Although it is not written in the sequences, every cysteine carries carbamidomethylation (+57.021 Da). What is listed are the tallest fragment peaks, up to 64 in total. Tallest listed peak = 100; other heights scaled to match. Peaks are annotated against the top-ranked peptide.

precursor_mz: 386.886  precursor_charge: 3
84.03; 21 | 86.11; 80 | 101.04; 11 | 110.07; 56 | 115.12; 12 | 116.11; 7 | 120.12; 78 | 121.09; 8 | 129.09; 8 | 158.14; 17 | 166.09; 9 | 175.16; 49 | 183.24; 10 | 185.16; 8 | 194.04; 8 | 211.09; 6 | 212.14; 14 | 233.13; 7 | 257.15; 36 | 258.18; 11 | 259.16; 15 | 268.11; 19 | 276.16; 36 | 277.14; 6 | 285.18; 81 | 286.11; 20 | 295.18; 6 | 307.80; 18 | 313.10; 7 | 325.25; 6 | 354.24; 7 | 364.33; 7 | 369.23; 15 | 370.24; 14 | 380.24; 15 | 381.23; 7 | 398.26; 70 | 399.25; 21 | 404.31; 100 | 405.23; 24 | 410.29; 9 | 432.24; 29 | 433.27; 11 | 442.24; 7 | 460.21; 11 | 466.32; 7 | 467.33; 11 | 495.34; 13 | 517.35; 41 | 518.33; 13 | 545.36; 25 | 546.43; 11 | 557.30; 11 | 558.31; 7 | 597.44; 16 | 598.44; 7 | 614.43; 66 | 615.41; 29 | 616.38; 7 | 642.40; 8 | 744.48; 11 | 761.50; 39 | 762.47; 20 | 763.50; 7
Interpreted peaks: [(86.11, "imm L/I"), (110.07, "imm H"), (120.12, "imm F"), (158.14, "y1-NH3"), (175.16, "y1"), (233.13, "a2"), (259.16, "y4++ or y2-NH3"), (276.16, "y2"), (307.80, "y5++"), (369.23, "b6-H2O++"), (380.24, "b3-H2O"), (398.26, "b3"), (399.25, "b3 isotope"), (404.31, "y3"), (405.23, "y3 isotope"), (442.24, "b7++"), (517.35, "y4"), (518.33, "y4 isotope"), (545.36, "b4"), (546.43, "b4 isotope"), (614.43, "y5"), (615.41, "y5 isotope"), (642.40, "b5"), (744.48, "y6-NH3"), (761.50, "y6"), (762.47, "y6 isotope")]
Call: LFHFPLQTR
Est. probability: 99%
Modifications: none
Chemical formula: C56H83N15O12
Theoretical neutral mass: 1157.6346 Da
Share of listed intensity explained: 64%
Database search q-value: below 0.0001

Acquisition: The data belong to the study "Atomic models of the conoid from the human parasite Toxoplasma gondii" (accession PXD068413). The sample was prepared from Toxoplasma gondii. The sample was digested using trypsin. Spectrometer: Orbitrap Eclipse. Fragment m/z values are accurate only to about 0.5.